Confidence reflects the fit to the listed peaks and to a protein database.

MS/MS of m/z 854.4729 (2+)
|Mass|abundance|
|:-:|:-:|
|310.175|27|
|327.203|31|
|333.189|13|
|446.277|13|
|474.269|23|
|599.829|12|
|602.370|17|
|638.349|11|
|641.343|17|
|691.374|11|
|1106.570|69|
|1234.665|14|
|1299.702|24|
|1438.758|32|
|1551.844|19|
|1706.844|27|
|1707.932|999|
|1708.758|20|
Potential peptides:
* [+57.0215]-VIGFKPEEIQTVYK - 90%
PTMs: carbamidomethylation on the N-terminus; Chemical formula: C80H126N18O23; Calculated mass: 1706.9243 Da; Explained intensity: 97%; Neutral mass: 1706.931 Da
Peak annotations:
| m/z | ion |
|---|---|
| 1707.93 | p |
| 1106.57 | y9 |
| 1438.76 | y12 |
| 327.20 | b3 |
| 310.18 | y2 |
| 1299.70 | b11 |
| 474.27 | b4 |
| 1551.84 | y13 |
| 602.37 | b5 |
| 641.34 | b11-H2O 2+ |
| 1234.67 | y10 |
| 333.19 | internal GFK |
| 446.28 | a4 |
| 599.83 | b10 2+ |
| 691.37 | y11 2+ |
| 638.35 | y5 |

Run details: Sampled organism(s): Mus musculus. Sample details: material: bone marrow myeloma cells; treatment: immunoprecipitation with anti-YBX1 antibody; extract: YBX1 immunoprecipitate, in-gel trypsin digest. Protein digestion was performed with trypsin. Fragmentation by CID; spectra measured on Q Exactive HF.